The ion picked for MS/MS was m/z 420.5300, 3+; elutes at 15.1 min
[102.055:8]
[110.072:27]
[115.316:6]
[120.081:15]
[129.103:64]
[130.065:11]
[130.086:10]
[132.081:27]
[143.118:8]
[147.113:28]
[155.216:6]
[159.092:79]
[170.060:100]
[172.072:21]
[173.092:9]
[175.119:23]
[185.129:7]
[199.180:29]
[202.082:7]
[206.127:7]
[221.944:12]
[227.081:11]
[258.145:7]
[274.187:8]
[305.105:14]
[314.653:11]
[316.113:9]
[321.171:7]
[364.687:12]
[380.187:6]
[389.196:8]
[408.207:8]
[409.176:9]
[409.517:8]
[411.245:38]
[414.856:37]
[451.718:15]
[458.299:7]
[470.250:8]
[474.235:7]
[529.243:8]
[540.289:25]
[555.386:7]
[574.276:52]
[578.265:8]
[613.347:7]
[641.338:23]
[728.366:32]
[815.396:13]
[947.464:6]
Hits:
1) WGNSSSTEHVR, 0.99
Monoisotopic mass: 1258.5691 Da
Error: -0.7 ppm
Protein's organism: Psylliodes chrysocephalus
Peaks accounted for: imm(E) at 102.055, imm(H) at 110.072, imm(W) at 159.092, y1 at 175.119, y3^2+ at 206.127, y2 at 274.187, y5^2+ at 321.171, y6^2+ at 364.687, y7^2+ at 408.207, y3 at 411.245, precursor-17^3+ at 414.856, y8^2+ at 451.718, y4 at 540.289, y5 at 641.338, y6 at 728.366, y7 at 815.396

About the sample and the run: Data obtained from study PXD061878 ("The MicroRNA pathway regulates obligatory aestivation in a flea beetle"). Organism: Psylliodes chrysocephalus. The sample: material: whole body, adult females (pool of 4). For digestion, trypsin was used. The peptide ions were fragmented by HCD; the mass spectrometer was Q Exactive.